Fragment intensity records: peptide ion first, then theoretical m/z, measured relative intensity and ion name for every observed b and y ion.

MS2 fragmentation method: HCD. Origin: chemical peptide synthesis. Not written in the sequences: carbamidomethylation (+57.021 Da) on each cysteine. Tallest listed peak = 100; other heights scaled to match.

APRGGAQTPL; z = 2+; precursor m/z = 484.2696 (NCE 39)
- mz 132.102 y 0.7 id y1
- mz 169.097 y 1.4 id b2
- mz 220.124 y 0.6 id b5++
- mz 229.155 y 100.0 id y2
- mz 255.643 y 0.9 id b6++
- mz 319.672 y 1.4 id b7++
- mz 325.198 y 4.1 id b3
- mz 330.202 y 3.6 id y3
- mz 370.196 y 0.4 id b8++
- mz 382.220 y 0.7 id b4
- mz 418.722 y 0.3 id b9++
- mz 439.241 y 3.9 id b5
- mz 510.278 y 14.9 id b6
- mz 638.337 y 21.9 id b7
- mz 739.385 y 17.1 id b8

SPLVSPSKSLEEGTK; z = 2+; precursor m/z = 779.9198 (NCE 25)
- mz 185.092 y 10.1 id b2
- mz 248.160 y 4.0 id y2
- mz 298.176 y 55.2 id b3
- mz 305.182 y 14.8 id y3
- mz 397.245 y 49.6 id b4
- mz 434.225 y 23.7 id y4
- mz 484.277 y 31.7 id b5
- mz 581.801 y 15.9 id y11++
- mz 631.335 y 19.7 id y12++
- mz 687.877 y 21.8 id y13++
- mz 736.404 y 15.6 id y14++
- mz 1075.563 y 77.0 id y10
- mz 1125.615 y 12.9 id b11
- mz 1162.595 y 100.0 id y11
- mz 1254.658 y 11.4 id b12
- mz 1261.663 y 15.9 id y12

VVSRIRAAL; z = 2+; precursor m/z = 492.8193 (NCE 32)
- mz 132.102 y 56.4 id y1
- mz 199.144 y 85.0 id b2
- mz 203.139 y 33.5 id y2
- mz 274.176 y 4.0 id y3
- mz 286.176 y 6.1 id b3
- mz 350.235 y 5.9 id y6++
- mz 356.235 y 100.0 id b6++
- mz 391.753 y 30.2 id b7++
- mz 393.751 y 28.6 id y7++
- mz 427.272 y 60.7 id b8++
- mz 430.277 y 22.3 id y4
- mz 442.277 y 20.3 id b4
- mz 443.285 y 30.8 id y8++
- mz 543.361 y 56.2 id y5
- mz 786.494 y 17.7 id y7

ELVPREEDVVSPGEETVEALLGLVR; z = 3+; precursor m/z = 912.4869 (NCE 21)
- mz 175.119 y 14.5 id y1
- mz 274.187 y 10.1 id y2
- mz 342.202 y 10.0 id b3
- mz 387.271 y 8.0 id y3
- mz 444.293 y 69.3 id y4
- mz 534.272 y 8.7 id b9++
- mz 557.377 y 26.6 id y5
- mz 583.806 y 10.2 id b10++
- mz 627.322 y 8.3 id b11++
- mz 670.461 y 15.8 id y6
- mz 741.498 y 17.1 id y7
- mz 741.912 y 100.0 id y14++
- mz 785.428 y 44.4 id y15++
- mz 833.402 y 9.2 id b15++
- mz 870.541 y 42.9 id y8
- mz 969.609 y 19.4 id y9
- mz 1033.500 y 18.8 id b19++
- mz 1067.537 y 20.7 id b9
- mz 1070.657 y 19.6 id y10
- mz 1090.042 y 19.4 id b20++
- mz 1146.584 y 12.9 id b21++
- mz 1166.605 y 30.8 id b10
- mz 1253.637 y 50.2 id b11
- mz 1482.816 y 13.7 id y14

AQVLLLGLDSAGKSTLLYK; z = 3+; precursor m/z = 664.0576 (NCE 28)
- mz 147.113 y 9.0 id y1
- mz 200.103 y 100.0 id b2
- mz 299.171 y 40.6 id b3
- mz 310.176 y 10.5 id y2
- mz 412.255 y 12.7 id b4
- mz 423.260 y 3.4 id y3
- mz 525.340 y 10.1 id b5
- mz 534.308 y 3.9 id y10++
- mz 591.822 y 5.0 id y11++
- mz 638.424 y 4.2 id b6
- mz 648.364 y 7.5 id y12++
- mz 676.875 y 68.5 id y13++
- mz 724.424 y 5.7 id y6
- mz 733.417 y 69.8 id y14++
- mz 789.959 y 73.1 id y15++
- mz 846.501 y 84.0 id y16++
- mz 896.035 y 97.4 id y17++
- mz 909.540 y 8.3 id y8
- mz 980.578 y 4.1 id y9
- mz 1067.609 y 6.1 id y10
- mz 1182.636 y 6.9 id y11
- mz 1295.721 y 3.1 id y12
- mz 1352.742 y 8.6 id y13
- mz 1353.774 y 5.0 id b14